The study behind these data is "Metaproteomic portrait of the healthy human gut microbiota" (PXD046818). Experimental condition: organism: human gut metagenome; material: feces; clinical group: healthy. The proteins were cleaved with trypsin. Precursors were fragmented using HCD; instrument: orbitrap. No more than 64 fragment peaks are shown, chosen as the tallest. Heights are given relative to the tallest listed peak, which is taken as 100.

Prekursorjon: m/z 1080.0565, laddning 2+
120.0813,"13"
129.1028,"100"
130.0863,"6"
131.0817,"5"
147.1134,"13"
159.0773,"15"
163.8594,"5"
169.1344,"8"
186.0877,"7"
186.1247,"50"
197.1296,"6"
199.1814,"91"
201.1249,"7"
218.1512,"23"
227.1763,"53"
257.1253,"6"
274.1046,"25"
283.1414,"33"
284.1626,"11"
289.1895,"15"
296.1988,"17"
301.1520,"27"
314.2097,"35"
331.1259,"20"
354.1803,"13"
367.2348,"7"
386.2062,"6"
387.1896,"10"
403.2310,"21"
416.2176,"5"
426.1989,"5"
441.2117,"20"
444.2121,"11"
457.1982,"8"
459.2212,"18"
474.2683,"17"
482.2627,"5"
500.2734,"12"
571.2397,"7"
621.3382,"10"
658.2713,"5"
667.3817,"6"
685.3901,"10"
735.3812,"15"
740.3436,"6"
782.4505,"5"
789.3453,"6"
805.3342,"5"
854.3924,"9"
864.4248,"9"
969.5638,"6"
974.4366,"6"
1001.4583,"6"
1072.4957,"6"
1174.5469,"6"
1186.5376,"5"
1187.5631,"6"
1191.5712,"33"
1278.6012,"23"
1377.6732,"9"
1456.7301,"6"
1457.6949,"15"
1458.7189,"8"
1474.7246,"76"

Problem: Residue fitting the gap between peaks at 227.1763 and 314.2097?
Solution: gap=87.0334; residue=serine (S); residue mass=87.0320

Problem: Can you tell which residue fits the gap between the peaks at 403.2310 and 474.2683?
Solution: Taking the difference yields 71.0373, in agreement with alanine (A), residue mass 71.0371.

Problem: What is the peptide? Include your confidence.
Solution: LISADGKPVSPTEENFANAAK
Certainty: high, 99%

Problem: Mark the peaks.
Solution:
y1-H2O	129.10
a2	199.18
y14	1474.72
b2	227.18
internal GK	186.12
b3	314.21
y11	1191.57
internal DGK	301.15
internal SAD	274.10
y12	1278.60
y2	218.15
y4	403.23
internal SADG	331.13
b3-H2O	296.20
y5	474.27
y7	735.38
y3	289.19
y14-NH3	1457.69
internal SA	159.08
immonium F	120.08
y1	147.11
b5	500.27
internal PVS	284.16
y6	621.34
b7	685.39
internal ISAD	387.19
y8	864.42
y13	1377.67
internal PTEE	457.20
internal PV-CO	169.13
b4-H2O	367.23
y2-NH3	201.12
internal AN	186.09
internal PTEEN	571.24
internal PV	197.13
y1-NH3	130.09
y11-NH3	1174.55
b7-H2O	667.38
internal ANA	257.13
y4-NH3	386.21
internal SA-CO	131.08
b5-H2O	482.26
b8	782.45

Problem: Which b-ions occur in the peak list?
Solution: b2, b3, b5, b7 and b8.

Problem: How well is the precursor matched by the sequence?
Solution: The calculated m/z equals 1080.0526; accordingly, the error equals +3.6 ppm.